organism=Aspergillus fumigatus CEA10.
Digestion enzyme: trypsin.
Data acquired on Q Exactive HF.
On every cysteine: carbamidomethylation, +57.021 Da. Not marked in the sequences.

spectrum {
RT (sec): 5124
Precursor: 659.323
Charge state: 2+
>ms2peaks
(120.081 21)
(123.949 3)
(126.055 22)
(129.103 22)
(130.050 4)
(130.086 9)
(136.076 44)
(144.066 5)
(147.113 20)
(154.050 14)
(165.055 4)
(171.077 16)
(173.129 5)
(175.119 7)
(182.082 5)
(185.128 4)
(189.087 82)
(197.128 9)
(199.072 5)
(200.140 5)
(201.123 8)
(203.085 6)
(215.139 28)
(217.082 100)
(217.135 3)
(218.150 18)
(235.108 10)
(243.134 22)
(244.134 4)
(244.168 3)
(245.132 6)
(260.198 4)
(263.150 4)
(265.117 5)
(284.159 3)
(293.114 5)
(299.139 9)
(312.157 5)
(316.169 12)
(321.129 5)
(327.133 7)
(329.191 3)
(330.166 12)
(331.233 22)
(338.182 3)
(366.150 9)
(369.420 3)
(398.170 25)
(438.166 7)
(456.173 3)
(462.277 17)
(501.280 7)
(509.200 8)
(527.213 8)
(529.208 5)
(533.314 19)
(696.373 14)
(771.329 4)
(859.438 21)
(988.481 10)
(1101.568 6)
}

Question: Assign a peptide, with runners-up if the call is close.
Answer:
  SELEYYAMLAK (95%)

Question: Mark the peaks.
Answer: y1 = 147.113, y2 = 218.150, y3 = 331.233, y4 = 462.277, y5 = 533.314, y6 = 696.373, y7 = 859.438, y8 = 988.481, y9 = 1101.568, b2 = 217.082, b3 = 330.166, y1-H2O = 129.103, y1-NH3 = 130.086, y2-H2O = 200.140, y2-NH3 = 201.123, b2-H2O = 199.072, b3-H2O = 312.157, a2 = 189.087, int(LA) = 185.128, int(AM) = 203.085, int(EL-CO) = 215.139, int(ML-CO) = 217.135, int(YA) = 235.108, int(EL) = 243.134, int(ML) = 245.132, int(EY-CO) = 265.117, int(EY) = 293.114, int(YY-CO) = 299.139, int(AML) = 316.169, int(YY) = 327.133, int(YAM) = 366.150, int(YYA) = 398.170, int(EYY-H2O) = 438.166, int(EYY) = 456.173, int(EYYA) = 527.213, int(YYAM) = 529.208, Y immonium = 136.076

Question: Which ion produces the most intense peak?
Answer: The peak at m/z 217.082 is assigned to b2, which represents the first 2 residues (SE), charge 1+.